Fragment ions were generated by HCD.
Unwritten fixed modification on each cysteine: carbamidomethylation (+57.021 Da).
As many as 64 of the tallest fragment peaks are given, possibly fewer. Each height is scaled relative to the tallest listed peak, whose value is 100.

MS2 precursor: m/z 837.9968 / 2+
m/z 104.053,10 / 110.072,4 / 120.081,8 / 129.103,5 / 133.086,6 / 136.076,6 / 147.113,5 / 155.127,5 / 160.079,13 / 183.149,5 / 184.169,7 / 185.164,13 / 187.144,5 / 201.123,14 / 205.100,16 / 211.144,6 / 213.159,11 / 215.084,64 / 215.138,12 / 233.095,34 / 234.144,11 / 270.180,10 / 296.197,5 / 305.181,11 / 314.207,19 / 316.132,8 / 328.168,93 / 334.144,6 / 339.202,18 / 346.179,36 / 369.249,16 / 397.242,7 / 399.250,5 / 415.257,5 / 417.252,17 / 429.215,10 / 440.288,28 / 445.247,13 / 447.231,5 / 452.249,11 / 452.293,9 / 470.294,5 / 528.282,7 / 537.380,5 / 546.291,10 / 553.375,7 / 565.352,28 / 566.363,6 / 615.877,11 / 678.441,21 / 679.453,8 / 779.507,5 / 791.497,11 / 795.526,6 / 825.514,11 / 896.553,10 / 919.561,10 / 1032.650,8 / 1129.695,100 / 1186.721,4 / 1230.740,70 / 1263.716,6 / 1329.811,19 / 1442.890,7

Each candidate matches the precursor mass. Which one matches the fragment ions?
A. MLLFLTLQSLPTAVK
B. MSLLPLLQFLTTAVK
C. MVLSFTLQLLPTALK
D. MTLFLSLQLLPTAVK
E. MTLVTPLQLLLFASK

Pick E, MTLVTPLQLLLFASK.

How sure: firm, 99%
Interpreted peaks: 1129.695 -> y10, 328.168 -> b3-H2O, 1230.740 -> y11, 215.084 -> b2-H2O, 346.179 -> b3, 233.095 -> b2, 565.352 -> y10(2+), 1329.811 -> y12, 314.207 -> internal-TLV, 339.202 -> internal-PLQ, 417.252 -> a4, 205.100 -> a2, 201.123 -> internal-VT, 445.247 -> b4, 185.164 -> internal-LV-CO, 215.138 -> internal-TL, 234.144 -> y2, 791.497 -> y7, 305.181 -> y3, 213.159 -> internal-LV, 615.877 -> y11(2+), 452.249 -> y4, 104.053 -> immonium M, 919.561 -> y8, 546.291 -> b5, 120.081 -> immonium F, 1032.650 -> y9, 1442.890 -> y13, 528.282 -> b5-H2O, 211.144 -> internal-PL, 183.149 -> internal-PL-CO, 129.103 -> y1-H2O, 296.197 -> internal-TLV-H2O, 187.144 -> internal-TL-CO, 415.257 -> internal-TLVT, 147.113 -> y1